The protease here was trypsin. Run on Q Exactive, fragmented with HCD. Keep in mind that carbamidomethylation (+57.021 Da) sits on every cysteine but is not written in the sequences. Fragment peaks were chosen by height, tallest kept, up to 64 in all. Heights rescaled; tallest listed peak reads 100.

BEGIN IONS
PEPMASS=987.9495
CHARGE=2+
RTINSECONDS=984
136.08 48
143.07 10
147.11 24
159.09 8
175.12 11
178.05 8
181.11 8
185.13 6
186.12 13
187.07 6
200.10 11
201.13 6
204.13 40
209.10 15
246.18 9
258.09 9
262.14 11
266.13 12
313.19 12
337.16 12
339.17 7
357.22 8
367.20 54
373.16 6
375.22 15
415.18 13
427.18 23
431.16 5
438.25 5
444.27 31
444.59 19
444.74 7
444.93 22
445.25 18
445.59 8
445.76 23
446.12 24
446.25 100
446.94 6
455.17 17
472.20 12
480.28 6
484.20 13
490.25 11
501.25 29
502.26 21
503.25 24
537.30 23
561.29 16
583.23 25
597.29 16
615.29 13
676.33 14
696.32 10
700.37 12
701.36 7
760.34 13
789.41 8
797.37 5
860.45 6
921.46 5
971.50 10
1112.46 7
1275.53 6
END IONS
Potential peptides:
1. MDAHQLTEEGYYGIYGK (99%)
Calculated monoisotopic mass: 1973.8829 Da
Error: +0.8 ppm
Backbone bonds with an ion: 10 of 16
Order not fixed by the main ion series: M1-H4, T7-G10
Assignments: immonium Y 136.08; y1 147.11; y2-H2O 186.12; y2 204.13; internal-AHQ 337.16; y3 367.20; a4 427.18; b4 455.17; y4 480.28; y5 537.30; b5 583.23; b6 696.32; y6 700.37; b10 1112.46; b11 1275.53